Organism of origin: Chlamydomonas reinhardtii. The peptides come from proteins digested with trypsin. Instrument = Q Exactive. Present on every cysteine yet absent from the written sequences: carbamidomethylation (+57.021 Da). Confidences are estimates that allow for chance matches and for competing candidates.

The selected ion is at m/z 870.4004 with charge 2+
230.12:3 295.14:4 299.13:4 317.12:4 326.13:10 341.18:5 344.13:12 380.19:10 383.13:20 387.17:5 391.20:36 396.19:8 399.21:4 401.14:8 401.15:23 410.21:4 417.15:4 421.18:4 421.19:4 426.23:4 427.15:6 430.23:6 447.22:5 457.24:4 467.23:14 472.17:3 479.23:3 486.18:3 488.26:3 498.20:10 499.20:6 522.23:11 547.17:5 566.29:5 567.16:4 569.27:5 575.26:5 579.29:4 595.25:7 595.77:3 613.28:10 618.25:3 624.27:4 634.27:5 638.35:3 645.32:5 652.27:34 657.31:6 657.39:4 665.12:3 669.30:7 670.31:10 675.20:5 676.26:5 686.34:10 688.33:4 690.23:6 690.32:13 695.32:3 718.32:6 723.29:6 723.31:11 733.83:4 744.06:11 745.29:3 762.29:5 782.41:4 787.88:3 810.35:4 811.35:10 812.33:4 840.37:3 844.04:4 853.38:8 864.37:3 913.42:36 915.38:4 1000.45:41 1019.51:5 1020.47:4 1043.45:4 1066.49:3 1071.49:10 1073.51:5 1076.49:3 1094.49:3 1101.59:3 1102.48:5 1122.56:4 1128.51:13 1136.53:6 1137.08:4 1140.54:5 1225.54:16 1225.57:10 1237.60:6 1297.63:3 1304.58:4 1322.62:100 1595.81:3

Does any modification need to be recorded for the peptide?
None.

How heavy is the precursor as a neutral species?
1738.786 Da [(m/z − 1.00728) × 2].

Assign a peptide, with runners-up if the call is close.
CLSGPPGASPFFMSER (99%)

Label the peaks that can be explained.
391.20 (y3), 522.23 (y4), 913.42 (y7), 1000.45 (y8), 1128.51 (y10), 1225.57 (y11), 613.28 (y11^2), 1322.62 (y12), 690.32 (y13^2), 669.30 (b7), 1071.49 (b11), 652.27 (y5-NH3), 479.23 (internal SPFF)